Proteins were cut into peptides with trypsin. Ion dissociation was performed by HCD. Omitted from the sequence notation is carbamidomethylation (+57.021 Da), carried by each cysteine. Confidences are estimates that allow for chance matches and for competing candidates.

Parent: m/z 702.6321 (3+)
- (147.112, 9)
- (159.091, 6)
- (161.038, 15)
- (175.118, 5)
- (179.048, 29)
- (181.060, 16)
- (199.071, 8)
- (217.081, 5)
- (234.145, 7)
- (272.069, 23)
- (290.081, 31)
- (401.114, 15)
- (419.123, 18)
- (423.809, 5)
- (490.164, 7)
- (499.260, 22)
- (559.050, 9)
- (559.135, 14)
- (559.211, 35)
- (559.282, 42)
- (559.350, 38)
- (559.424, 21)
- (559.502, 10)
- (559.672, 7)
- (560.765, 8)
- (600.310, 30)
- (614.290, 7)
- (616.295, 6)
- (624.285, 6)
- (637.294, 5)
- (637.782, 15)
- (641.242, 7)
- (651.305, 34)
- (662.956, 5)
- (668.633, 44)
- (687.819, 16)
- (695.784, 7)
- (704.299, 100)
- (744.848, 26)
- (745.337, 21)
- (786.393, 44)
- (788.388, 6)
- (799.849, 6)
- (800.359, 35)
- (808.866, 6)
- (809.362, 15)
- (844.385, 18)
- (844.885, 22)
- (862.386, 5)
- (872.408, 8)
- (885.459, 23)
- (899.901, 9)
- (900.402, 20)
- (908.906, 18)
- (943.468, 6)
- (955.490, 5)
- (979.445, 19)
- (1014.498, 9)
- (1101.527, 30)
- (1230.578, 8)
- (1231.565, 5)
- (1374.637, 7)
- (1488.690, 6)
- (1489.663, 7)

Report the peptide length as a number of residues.
18 residues in total.

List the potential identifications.
CQ[+0.9840]EAQNGSESEVWTHQSK [99%]

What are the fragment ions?
147.112	y1
159.091	imm. W
199.071	int SE-H2O
217.081	int SE
234.145	y2
272.069	b2-H2O
290.081	b2
401.114	b3-H2O
419.123	b3
490.164	b4
499.260	y4
600.310	y5
687.819	y12++
744.848	y13++
786.393	y6
799.849	y14-H2O++
800.359	y14-NH3++
808.866	y14++
844.385	y15++
844.885	y15++ isotope
885.459	y7
899.901	y16-H2O++
900.402	y16-NH3++
908.906	y16++
1014.498	y8
1101.527	y9
1230.578	y10
1374.637	y12
1488.690	y13

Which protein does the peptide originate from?
Protein SGT1 homolog (SUGT1, Q9Y2Z0), residues 154 to 171.

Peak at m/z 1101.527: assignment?
m/z 1101.527 is identified as y9, representing the last 9 residues (SEVWTHQSK), charge 1+.

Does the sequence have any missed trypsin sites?
Missed sites: 0.